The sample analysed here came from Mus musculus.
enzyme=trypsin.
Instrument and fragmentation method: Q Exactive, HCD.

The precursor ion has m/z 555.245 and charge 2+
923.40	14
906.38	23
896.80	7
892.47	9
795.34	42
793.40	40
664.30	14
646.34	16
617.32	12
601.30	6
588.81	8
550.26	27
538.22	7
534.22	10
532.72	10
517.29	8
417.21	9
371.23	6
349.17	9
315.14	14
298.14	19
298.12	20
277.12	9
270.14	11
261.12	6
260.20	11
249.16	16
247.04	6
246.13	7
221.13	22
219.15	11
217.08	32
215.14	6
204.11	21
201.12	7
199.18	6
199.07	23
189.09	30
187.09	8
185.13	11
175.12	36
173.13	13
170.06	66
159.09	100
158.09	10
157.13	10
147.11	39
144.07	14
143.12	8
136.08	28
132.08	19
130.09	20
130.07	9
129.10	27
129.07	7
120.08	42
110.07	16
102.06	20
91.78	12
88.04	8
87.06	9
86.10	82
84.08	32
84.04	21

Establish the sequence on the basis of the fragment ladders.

The neutral mass is 1108.475 Da for the 2+ precursor at m/z 555.245.

Series: y; read from: C-terminus; start: water plus a proton (19.018):
y1 175.12: +156.10 = R
y ion 550.26: +375.14 = a gap, left open
y ion 664.30: +114.04 = N
y ion 795.34: +131.04 = M
y ion 923.40: +128.06 = Q
Difference between MH+ and the last y ion: 186.08 = W

From these steps alone: WQMN<375.14>R.

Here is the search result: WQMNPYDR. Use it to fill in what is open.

Gap 375.14 -> PYD (375.143)
Its calculated mass is 1108.476 Da, and the precursor gives 1108.475.

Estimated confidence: secure
Explained peaks:
175.12 → y_1
550.26 → y_4
664.30 → y_5
795.34 → y_6
923.40 → y_7
315.14 → b_2
158.09 → y_1-NH3
906.38 → y_7-NH3
298.12 → b_2-NH3
84.04 → Imm-Q-NH3
87.06 → Imm-N
88.04 → Imm-D
136.08 → Imm-Y
159.09 → Imm-W